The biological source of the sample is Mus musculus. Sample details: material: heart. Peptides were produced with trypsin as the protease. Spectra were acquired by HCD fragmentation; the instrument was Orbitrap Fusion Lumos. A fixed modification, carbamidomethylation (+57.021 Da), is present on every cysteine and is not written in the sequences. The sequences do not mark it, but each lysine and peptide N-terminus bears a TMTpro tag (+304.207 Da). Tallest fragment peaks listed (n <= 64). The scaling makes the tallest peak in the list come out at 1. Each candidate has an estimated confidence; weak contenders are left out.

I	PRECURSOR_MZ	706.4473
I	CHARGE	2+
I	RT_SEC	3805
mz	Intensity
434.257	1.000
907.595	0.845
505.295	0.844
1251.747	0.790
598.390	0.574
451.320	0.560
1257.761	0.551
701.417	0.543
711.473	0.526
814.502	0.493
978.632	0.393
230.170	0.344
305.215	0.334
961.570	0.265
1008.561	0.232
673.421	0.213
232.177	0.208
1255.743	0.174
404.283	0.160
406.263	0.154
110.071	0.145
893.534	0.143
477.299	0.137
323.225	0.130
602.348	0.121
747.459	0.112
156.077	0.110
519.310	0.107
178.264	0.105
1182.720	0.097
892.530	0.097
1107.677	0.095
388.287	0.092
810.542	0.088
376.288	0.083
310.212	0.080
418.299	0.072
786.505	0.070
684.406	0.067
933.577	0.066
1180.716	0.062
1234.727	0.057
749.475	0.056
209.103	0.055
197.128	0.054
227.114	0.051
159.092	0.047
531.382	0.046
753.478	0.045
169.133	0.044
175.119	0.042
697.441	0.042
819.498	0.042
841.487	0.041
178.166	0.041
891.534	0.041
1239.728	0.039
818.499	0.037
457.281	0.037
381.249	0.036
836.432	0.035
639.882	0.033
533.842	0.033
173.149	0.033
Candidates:
1) EAPVLFK: 0.99
Modifications: only the fixed ones; Molecular formula: C55[13C]14H112N10[15N]4O16; Cleavages seen: 6 of 6; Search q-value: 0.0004; Source protein: Obscurin (Obscn, A2AAJ9); Position in protein: 2418-2424; Species: Mus musculus; Neutral mass: 1410.880 Da; Order not fixed by the main ion series: none
Fragment ions:
y1: 451.320
y2: 598.390
y3: 711.473
y4: 810.542
y5: 907.595
y6: 978.632
b1: 434.257
b2: 505.295
b3: 602.348
b4: 701.417
b5: 814.502
b6: 961.570
a1: 406.263
a2: 477.299
a4: 673.421
a5: 786.505
a6: 933.577
p-18^2: 697.441
PV-28 internal: 169.133
PV internal: 197.128
PVL internal: 310.212
APVL internal: 381.249
PVLF internal: 457.281
intact tag: 305.215